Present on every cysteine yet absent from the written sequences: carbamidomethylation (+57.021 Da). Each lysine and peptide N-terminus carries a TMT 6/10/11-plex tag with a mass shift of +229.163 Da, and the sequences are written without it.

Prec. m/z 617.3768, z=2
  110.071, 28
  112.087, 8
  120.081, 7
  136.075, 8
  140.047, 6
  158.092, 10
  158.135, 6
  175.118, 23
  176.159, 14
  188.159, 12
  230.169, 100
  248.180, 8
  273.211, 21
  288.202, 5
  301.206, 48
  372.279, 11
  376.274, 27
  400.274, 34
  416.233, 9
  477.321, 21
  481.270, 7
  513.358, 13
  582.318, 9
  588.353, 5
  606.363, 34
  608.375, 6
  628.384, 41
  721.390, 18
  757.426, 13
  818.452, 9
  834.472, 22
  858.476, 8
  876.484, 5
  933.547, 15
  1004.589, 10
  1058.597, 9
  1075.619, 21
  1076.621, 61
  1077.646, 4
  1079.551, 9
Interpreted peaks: 376.274 = y1 +K, 477.321 = y2 +T, 606.363 = y3 +E, 721.390 = y4 +D, 834.472 = y5 +L, 933.547 = y6 +V, 301.206 = b1 +A, 400.274 = b2 +V, 513.358 = b3 +L, 628.384 = b4 +D, 757.426 = b5 +E, 858.476 = b6 +T, 588.353 = y3-H2O, 273.211 = a1, 372.279 = a2, 230.169 = whole tag
First choice: AVLDETK
Probability: 99%
PTMs: only the fixed ones
Formula: C49[13C]8H98N10[15N]2O17
Precursor error: +0.7 ppm
Intensity explained: 59%
Cleavages seen: 6 of 6
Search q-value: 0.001
Observed mass: 1232.739 Da
Order taken from the database: none

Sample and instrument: Organism: Nematostella vectensis. The sample: material: decellularized mesoglea (extracellular matrix). Peptides were produced with trypsin as the protease. Instrument of acquisition: Q Exactive.